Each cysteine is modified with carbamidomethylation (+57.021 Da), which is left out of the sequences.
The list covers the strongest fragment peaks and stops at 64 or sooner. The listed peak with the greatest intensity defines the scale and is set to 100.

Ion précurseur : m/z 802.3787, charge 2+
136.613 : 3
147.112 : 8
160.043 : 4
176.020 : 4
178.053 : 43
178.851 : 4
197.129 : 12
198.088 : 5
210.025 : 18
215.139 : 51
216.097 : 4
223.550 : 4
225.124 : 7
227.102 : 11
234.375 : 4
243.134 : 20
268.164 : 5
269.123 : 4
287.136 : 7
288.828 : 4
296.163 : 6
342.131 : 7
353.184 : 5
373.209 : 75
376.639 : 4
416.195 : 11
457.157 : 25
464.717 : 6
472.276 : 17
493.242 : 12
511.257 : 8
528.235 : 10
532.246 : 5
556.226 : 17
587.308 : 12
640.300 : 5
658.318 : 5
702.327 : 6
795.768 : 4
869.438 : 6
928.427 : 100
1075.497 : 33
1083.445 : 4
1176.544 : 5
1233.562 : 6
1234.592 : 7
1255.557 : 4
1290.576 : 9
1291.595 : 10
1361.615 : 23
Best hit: ELAGGTFPEDDVPEK, probability 99%
Modified residues: none
Share of listed intensity explained: 75%
Backbone bonds with an ion: 12 of 14
From protein: Ribosomal RNA processing protein 1 homolog A (Rrp1, P56183)
Position in protein: 389-403
Order not shown by the fragments: E1-L2, P13-E14
Identified fragments: 147.112 is y1, 197.129 is int VP, 198.088 is int GGT-H2O, 215.139 is a2, 216.097 is int GGT, 225.124 is b2-H2O, 227.102 is int PE, 243.134 is b2, 287.136 is int AGGT, 296.163 is b3-H2O, 342.131 is int PED, 353.184 is b4-H2O, 373.209 is y3, 416.195 is y7++, 457.157 is int PEDD, 464.717 is y8++, 472.276 is y4, 511.257 is b6-H2O, 556.226 is int PEDDV, 587.308 is y5, 658.318 is b7-H2O, 702.327 is y6, 928.427 is y8, 1075.497 is y9, 1176.544 is y10, 1233.562 is y11, 1290.576 is y12, 1361.615 is y13

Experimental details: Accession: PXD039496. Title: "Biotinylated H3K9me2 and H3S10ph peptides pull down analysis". The sample was prepared from Mus musculus. For digestion, trypsin was used. Spectra from Orbitrap Fusion Lumos. Processing: isotope clusters collapsed and converted to charge 1; other peaks left as measured.